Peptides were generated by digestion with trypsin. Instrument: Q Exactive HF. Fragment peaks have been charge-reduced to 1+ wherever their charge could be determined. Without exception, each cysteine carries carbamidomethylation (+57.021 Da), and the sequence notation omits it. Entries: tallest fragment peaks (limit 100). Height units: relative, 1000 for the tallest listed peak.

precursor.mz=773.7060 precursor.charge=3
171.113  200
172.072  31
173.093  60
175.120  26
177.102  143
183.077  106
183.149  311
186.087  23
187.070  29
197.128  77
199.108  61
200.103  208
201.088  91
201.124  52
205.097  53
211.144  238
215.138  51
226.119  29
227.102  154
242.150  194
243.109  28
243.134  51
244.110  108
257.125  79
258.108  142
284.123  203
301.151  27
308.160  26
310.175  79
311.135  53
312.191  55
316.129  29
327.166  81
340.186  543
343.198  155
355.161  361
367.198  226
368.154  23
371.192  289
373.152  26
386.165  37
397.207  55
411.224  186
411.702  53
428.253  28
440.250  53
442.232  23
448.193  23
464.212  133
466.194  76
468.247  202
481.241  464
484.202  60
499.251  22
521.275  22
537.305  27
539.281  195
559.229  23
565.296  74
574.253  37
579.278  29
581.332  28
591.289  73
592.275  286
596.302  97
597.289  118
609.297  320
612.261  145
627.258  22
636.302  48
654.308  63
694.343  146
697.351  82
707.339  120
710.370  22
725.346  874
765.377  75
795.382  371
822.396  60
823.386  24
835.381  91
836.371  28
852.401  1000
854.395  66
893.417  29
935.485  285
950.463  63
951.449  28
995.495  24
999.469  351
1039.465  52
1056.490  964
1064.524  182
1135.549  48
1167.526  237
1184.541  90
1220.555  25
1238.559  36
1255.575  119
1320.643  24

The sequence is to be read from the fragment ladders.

The precursor ion at m/z 773.7060 carries charge 3+, so its neutral mass is 2318.096 Da.

y ladder, starting at 19.018 for water plus a proton, read from the C-terminus:
y2 310.175: +291.157 = a gap (could be K + Y, in either order)
y3 367.198: +57.023 = G
y4 481.241: +114.043 = N
y5 609.297: +128.056 = Q
y6 795.382: +186.085 = W
y7 852.401: +57.019 = G
y8 999.469: +147.068 = F
y9 1056.490: +57.021 = G
y10 1184.541: +128.051 = Q
y11 1255.575: +71.034 = A
Subtract the last y ion from the whole peptide (MH+): 1063.53 = residues left unassigned

From the N-terminus, the b series, with one proton (1.007) as its origin:
b2 171.113: +170.106 = a gap (could be A + V, or G + L/I, in either order)
b3 242.150: +71.037 = A
b4 371.192: +129.042 = E
b5 468.247: +97.055 = P
b6 597.289: +129.042 = E
b7 654.308: +57.019 = G
b8 725.346: +71.038 = A
b9 822.396: +97.050 = P
b10 935.485: +113.089 = L/I
b11 1064.524: +129.039 = E
b12 1135.549: +71.025 = A
b14 1320.643: +185.094 = a gap (could be A + N, or G + Q, in either order)

These steps get as far as [170.106]AEPEGAPLEAQGFGWQNG[291.157], leaving the gaps open. L = Leu or Ile.

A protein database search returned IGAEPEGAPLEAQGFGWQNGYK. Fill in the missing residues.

Gap 170.106 -> IG (170.106)
Gap 291.157 -> YK (291.158)
Calculated mass 2318.097 Da; observed 2318.096 Da.

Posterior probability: 99%
Fragment matches: 852.401 y7, 1056.490 y9, 725.346 b8, 340.186 int. PLE, 481.241 y4, 795.382 y6, 355.161 int. GAEP, 999.469 y8, 609.297 y5, 183.149 int. PL-28, 371.192 b4, 592.275 y5-17, 935.485 b10, 211.144 int. PL, 1167.526 y10-17, 367.198 y3, 200.103 int. AQ, 284.123 int. PEG, 468.247 b5, 171.113 b2, 539.281 int. PLEAQ, 242.150 b3, 411.224 int. APLE, 1064.524 b11, 343.198 a4, 227.102 int. EP, 177.102 int. GF-28, 258.108 int. GAE, 464.212 y4-17, 707.339 b8-18, 1255.575 y11, 597.289 b6, 244.110 int. GW, 183.077 int. AE-18, 596.302 int. PLEAQG, 201.088 int. AE, 835.381 y7-17, 1184.541 y10, 697.351 a8, 310.175 y2, 257.125 int. AQG, 565.296 int. PEGAPL, 654.308 b7, 199.108 int. EP-28, 173.093 int. AE-28, 822.396 b9, 440.250 a5, 205.097 int. GF, 243.134 int. LE, 215.138 int. LE-28, 636.302 b7-18, 1135.549 b12, 386.165 int. EAQG, 1238.559 y11-17, 172.072 int. NG, 226.119 int. GAP, 579.278 b6-18, 187.070 int. EG, 243.109 int. QN, 1320.643 b14, 442.232 int. LEAQ, 186.087 int. QG